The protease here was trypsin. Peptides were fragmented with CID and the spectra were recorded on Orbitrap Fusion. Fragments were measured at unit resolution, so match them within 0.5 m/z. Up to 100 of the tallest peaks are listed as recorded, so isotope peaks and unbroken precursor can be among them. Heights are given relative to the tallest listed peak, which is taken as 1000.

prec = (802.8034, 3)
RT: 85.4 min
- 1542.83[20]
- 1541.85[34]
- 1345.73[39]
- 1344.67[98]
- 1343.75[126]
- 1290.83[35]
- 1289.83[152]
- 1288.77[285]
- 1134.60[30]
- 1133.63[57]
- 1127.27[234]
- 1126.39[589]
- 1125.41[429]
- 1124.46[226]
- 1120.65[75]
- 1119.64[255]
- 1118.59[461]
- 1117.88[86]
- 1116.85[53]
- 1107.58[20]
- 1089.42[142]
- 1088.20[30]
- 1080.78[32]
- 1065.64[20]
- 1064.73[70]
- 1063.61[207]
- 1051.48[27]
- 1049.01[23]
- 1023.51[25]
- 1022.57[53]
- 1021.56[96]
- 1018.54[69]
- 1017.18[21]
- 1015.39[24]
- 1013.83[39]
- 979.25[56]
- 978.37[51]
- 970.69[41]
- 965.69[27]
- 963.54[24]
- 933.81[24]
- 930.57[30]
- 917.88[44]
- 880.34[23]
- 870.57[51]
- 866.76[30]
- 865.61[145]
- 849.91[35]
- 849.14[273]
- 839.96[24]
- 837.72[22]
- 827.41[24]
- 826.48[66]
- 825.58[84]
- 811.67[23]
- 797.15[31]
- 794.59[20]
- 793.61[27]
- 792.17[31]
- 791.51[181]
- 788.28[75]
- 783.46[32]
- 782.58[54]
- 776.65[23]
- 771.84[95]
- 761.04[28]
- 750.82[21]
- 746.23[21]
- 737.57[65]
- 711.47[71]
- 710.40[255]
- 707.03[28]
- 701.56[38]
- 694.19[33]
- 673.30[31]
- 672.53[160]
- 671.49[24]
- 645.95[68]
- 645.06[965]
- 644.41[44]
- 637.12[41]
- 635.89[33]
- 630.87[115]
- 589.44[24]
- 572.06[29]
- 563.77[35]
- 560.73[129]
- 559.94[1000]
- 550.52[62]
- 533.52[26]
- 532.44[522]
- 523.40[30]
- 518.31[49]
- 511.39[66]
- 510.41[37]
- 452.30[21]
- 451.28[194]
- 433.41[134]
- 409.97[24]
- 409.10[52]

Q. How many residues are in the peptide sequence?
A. 13 residues long.

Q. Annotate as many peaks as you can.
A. 451.28 y1 +K(+304.21); 710.40 y3 +C(+57.02)V; 825.58 y4 +D; 1021.56 y6 +PV; 511.39 y6^2; 1118.59 y7 +P; 559.94 y7^2; 1343.75 y9 +PQ; 672.53 y9^2; 1541.85 y11 +PT; 771.84 y11^2; 737.57 b1 +(+304.21)-K(+304.21); 865.61 b2 +Q; 433.41 b2^2; 1063.61 b4 +PT; 1288.77 b6 +PQ; 645.06 b6^2; 791.51 b9^2 +PPV; 849.14 b10^2 +D; 532.44 b4^2 or y2-H2O; 452.30 y1 iso1; 711.47 y3 iso1; 866.76 b2 iso1; 1022.57 y6 iso1; 1064.73 b4 iso1; 1119.64 y7 iso1; 1289.83 b6 iso1; 1344.67 y9 iso1; 1542.83 y11 iso1

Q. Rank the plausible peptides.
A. (+304.21)-K(+304.21)QPTPQPPVDC(+57.02)VK(+304.21)
Match confidence: 0.99

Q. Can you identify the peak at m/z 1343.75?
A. Peak at m/z 1343.75, assigned y9: the last 9 residues (PQPPVDCVK), charge 1+.